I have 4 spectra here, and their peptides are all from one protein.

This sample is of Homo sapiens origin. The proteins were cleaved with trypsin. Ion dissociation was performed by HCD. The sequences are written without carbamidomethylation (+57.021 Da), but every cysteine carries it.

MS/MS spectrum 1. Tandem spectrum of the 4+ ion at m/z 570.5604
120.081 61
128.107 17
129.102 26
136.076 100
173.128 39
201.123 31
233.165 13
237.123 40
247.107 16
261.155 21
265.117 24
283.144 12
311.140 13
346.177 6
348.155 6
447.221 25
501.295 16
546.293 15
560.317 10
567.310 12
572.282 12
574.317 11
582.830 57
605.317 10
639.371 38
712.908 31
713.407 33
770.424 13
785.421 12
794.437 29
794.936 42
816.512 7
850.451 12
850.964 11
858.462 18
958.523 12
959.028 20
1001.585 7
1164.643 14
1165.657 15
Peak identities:
- y(2), 261.155
- y(4), 560.317
- y(6), 816.512
- y(8), 1001.585
- y(8)++, 501.295
- y(9), 1164.643
- y(9)++, 582.830
- y(10)++, 639.371
- y(11)++, 712.908
- y(12)++, 794.437
- y(13)++, 858.462
- y(15)++, 958.523
- b(2), 201.123
- y(1)-H2O, 129.102
- y(9)-NH3++, 574.317
- b(3)-H2O, 346.177
- b(4)-H2O, 447.221
- b(5)-H2O, 546.293
- a(2), 173.128
- internal TY-CO, 237.123
- internal TY-H2O, 247.107
- internal TY, 265.117
- internal YF-CO, 283.144
- internal YF, 311.140
- Imm-F, 120.081
- Imm-Y, 136.076
- y(11)++ isotope, 713.407
- y(12)++ isotope, 794.936
- y(15)++ isotope, 959.028
Ranked matches:
* VTYTVQYFIYGQKKWLNK (0.99)

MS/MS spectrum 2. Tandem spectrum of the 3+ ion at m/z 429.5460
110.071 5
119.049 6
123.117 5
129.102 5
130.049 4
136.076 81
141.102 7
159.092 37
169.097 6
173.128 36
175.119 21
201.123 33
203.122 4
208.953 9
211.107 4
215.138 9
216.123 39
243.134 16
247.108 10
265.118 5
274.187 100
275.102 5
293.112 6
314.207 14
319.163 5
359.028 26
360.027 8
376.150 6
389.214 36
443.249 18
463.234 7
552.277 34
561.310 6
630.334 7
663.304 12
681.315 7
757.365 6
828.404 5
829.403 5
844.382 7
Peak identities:
- y(1), 175.119
- y(2), 274.187
- y(3), 389.214
- y(4), 552.277
- y(5), 681.315
- y(6), 844.382
- b(2), 201.123
- b(3), 314.207
- b(4), 443.249
- y(5)-H2O, 663.304
- a(2), 173.128
- internal IE-CO, 215.138
- internal IE, 243.134
- internal EY-CO, 265.118
- internal EY-H2O, 275.102
- internal EY, 293.112
- Imm-Y, 136.076
Ranked matches:
* TVIEYEYDVR (0.99)

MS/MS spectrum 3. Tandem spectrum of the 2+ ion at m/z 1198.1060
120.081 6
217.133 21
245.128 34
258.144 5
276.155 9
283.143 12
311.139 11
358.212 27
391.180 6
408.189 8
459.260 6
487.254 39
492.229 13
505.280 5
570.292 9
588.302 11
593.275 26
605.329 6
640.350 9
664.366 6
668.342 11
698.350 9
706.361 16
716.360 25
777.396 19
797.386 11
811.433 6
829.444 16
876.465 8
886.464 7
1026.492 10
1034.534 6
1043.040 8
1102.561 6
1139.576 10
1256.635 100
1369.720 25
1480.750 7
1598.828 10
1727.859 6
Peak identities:
- y(2), 276.155
- y(3), 391.180
- y(4), 492.229
- y(5), 593.275
- y(6), 706.361
- y(7), 777.396
- y(8), 876.465
- y(10), 1102.561
- y(12), 1256.635
- y(13), 1369.720
- y(15), 1598.828
- y(16), 1727.859
- y(19)++, 1043.040
- b(2), 311.139
- b(3), 408.189
- b(5), 668.342
- b(6), 797.386
- b(8), 1026.492
- b(9), 1139.576
- y(2)-H2O, 258.144
- y(14)-NH3, 1480.750
- y(19)-NH3++, 1034.534
- a(2), 283.143
- a(5), 640.350
- internal PF-CO, 217.133
- internal PF, 245.128
- internal PFL, 358.212
- internal PFLE, 487.254
- internal PFLET, 588.302
- internal PFLETQ, 716.360
- Imm-F, 120.081
Ranked matches:
* FYPFLETQIGPPEVALTTDEK (0.99)

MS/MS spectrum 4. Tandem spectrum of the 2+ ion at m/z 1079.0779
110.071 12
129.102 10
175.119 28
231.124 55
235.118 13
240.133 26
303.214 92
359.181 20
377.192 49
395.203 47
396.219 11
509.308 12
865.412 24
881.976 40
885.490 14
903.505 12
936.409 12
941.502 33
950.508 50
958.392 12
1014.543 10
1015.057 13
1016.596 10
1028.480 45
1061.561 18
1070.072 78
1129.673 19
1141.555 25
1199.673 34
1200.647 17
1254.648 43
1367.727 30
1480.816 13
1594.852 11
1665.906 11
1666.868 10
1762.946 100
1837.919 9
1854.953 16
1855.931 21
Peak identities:
- y(1), 175.119
- y(2), 303.214
- y(7), 865.412
- y(8), 1028.480
- y(9), 1141.555
- y(10), 1254.648
- y(11), 1367.727
- y(12), 1480.816
- y(13), 1594.852
- y(14), 1665.906
- y(15), 1762.946
- y(15)++, 881.976
- y(16)++, 950.508
- b(3), 395.203
- b(8), 903.505
- b(9), 1016.596
- b(10), 1129.673
- b(16), 1854.953
- y(16)-H2O++, 941.502
- b(2)-H2O, 240.133
- b(3)-H2O, 377.192
- b(8)-H2O, 885.490
- b(16)-NH3, 1837.919
- prec-H2O++, 1070.072
- internal HP, 235.118
- internal PANLI, 509.308
- Imm-H, 110.071
Ranked matches:
* EKHPANLILIYGNEFDKR (0.99)

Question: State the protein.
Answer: Interleukin-20 receptor subunit alpha (IL20RA, Q9UHF4).

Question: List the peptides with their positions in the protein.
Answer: VTYTVQYFIYGQKKWLNK (67-84), FYPFLETQIGPPEVALTTDEK (129-149), EKHPANLILIYGNEFDKR (282-299), TVIEYEYDVR (397-406).

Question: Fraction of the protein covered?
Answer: 67 out of 553 residues (12%).